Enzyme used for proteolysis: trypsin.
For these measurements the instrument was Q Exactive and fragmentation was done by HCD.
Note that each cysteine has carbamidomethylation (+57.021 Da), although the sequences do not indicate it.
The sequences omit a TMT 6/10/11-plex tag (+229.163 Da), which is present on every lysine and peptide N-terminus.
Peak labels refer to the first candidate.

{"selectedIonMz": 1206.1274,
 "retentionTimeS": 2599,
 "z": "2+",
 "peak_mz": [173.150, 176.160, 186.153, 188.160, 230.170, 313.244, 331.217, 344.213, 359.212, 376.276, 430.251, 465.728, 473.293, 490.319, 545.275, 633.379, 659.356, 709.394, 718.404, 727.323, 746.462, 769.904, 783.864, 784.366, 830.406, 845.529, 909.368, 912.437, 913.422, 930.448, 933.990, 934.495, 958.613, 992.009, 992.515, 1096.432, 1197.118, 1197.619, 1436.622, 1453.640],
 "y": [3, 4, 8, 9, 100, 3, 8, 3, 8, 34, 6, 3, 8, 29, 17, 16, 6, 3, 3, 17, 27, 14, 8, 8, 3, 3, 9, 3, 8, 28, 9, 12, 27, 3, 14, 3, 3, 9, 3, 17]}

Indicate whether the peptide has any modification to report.
Yes, report methylation on E15.

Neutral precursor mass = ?
(m/z − 1.00728) × 2 = 2410.240 Da.

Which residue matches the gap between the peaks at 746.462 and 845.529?
gap=99.067; residue=valine (V); residue mass=99.068

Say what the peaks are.
y1 (376.28), y2 (490.32), y3 (633.38), y4 (746.46), y5 (845.53), y6 (958.61), y14++ (933.99), b1 (359.21), b2 (430.25), b3 (545.28), b6 (930.45), b11 (1453.64), b11++ (727.32), b12++ (783.86), y2-NH3 (473.29), b6-H2O (912.44), b6-NH3 (913.42), b11-NH3 (1436.62), a1 (331.22), precursor-H2O++ (1197.12), precursor-NH3++ (1197.62), cleaved tag (230.17), b12++ iso1 (784.37), y14++ iso1 (934.50)

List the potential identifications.
EADRNDSGTYDLVLE[Methyl]NK (highly likely)

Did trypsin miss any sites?
1, located after R4.

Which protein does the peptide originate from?
Titin (Ttn, A2ASS6), residues 31985 to 32001.